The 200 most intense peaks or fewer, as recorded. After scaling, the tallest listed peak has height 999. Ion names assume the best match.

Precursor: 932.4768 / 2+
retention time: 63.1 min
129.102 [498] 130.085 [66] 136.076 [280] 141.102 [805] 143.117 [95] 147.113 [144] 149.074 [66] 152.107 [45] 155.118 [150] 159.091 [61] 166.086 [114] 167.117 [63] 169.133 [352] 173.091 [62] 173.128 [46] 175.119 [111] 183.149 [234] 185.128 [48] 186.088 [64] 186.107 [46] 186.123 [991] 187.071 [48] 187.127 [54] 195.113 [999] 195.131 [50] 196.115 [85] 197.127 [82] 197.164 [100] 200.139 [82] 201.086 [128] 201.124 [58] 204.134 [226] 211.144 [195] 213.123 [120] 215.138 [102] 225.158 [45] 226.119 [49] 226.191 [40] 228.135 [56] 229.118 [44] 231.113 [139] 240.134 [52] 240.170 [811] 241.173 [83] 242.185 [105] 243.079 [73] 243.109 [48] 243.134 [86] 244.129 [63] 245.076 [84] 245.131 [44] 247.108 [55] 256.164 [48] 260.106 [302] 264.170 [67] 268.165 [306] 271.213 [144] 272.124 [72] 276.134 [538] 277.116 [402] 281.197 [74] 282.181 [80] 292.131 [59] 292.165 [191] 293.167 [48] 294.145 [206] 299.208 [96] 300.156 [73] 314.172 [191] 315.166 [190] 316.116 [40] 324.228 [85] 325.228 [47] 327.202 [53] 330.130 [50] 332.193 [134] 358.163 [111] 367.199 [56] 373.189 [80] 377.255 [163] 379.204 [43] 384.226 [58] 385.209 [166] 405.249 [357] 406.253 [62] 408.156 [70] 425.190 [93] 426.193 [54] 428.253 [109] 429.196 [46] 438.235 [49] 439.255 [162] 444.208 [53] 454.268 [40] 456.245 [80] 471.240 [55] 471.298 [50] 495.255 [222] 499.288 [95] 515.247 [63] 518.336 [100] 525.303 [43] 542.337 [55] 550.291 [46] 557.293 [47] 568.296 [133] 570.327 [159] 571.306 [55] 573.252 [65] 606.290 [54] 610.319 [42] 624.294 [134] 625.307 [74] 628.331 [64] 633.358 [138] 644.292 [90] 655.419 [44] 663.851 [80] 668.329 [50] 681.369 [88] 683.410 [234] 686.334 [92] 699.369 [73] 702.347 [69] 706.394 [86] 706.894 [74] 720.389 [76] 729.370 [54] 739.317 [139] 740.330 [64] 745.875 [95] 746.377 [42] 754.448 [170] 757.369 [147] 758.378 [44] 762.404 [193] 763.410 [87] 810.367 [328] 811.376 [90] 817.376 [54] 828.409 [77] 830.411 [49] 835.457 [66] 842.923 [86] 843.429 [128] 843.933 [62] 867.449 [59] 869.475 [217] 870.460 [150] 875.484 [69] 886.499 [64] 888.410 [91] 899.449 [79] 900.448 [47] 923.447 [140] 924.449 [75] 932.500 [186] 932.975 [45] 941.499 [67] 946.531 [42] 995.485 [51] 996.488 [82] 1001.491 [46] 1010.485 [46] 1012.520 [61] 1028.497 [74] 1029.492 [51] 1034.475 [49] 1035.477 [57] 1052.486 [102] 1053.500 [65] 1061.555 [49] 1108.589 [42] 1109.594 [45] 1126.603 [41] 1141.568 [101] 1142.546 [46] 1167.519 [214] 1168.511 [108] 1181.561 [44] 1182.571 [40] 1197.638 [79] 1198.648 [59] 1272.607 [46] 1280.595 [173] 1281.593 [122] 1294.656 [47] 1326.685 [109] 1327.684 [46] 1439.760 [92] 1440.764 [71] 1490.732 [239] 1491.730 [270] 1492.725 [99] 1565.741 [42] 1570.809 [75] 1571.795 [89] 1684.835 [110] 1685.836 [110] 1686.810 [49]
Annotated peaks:
mz,ion
166.086,y1
271.213,a2
276.134,y2-18
277.116,y2-17
281.197,b2-18
282.181,b2-17
294.145,y2
299.208,b2
408.156,y3-17
425.190,y3
426.193,y3+i
428.253,b3
499.288,b4
570.327,b5
655.419,a6
663.851,b12^2
683.410,b6
720.389,b13^2
754.448,b7
869.475,b8
995.485,y8
1108.589,b10-18
1109.594,b10-17
1126.603,b10
1181.561,y10
1182.571,y10+i
1197.638,b11
1198.648,b11+i
1294.656,y11
1326.685,b12
1327.684,b12+i
1439.760,b13
1440.764,b13+i
1565.741,y14
1570.809,b14
Peptide: K[Carbamidomethyl]IEAALADKEAELMQF
Posterior probability: 0.50
Alternative assignments: [Carbamidomethyl]-KIEAALADKEAELMQF [0.20]
Measured neutral mass: 1862.939 Da

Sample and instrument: Origin (species): Escherichia coli. The proteins underwent trypsin digestion. Which instrument and fragmentation? Q Exactive and HCD.